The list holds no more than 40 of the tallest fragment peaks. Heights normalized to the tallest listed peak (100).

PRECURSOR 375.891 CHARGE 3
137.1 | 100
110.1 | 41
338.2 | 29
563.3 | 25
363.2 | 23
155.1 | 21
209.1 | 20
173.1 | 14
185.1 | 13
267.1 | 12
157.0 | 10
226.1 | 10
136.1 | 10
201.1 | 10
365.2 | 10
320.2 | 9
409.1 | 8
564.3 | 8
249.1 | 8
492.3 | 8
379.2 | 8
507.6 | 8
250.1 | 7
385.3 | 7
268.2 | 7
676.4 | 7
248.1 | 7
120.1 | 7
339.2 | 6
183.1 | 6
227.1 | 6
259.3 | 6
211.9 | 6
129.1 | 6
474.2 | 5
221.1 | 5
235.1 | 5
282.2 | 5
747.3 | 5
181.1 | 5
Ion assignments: 155.1 (y1), 226.1 (y2), 363.2 (y3), 492.3 (y4), 676.4 (y6), 747.3 (y7), 379.2 (b3), 137.1 (y1-H2O), 209.1 (y2-NH3), 474.2 (y4-H2O), 365.2 (y7-H2O++), 563.3 (y5 or b5), 110.1 (imm(H))
First choice: LK[Label:13C(6)15N(2)]EAIAEHAK[Label:13C(6)15N(2)]
Est. probability: 99%
Mods: a heavy SILAC label on K2 and a heavy SILAC label on K10
Elemental formula: C37[13C]12H84N10[15N]4O15
Bonds covered: 6 of 9

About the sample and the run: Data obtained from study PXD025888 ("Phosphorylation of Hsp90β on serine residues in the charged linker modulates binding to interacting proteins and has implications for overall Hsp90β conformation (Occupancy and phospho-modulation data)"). The sample analysed here came from Homo sapiens. Run on Orbitrap Fusion. Expect fragment mass errors of up to 0.5 m/z.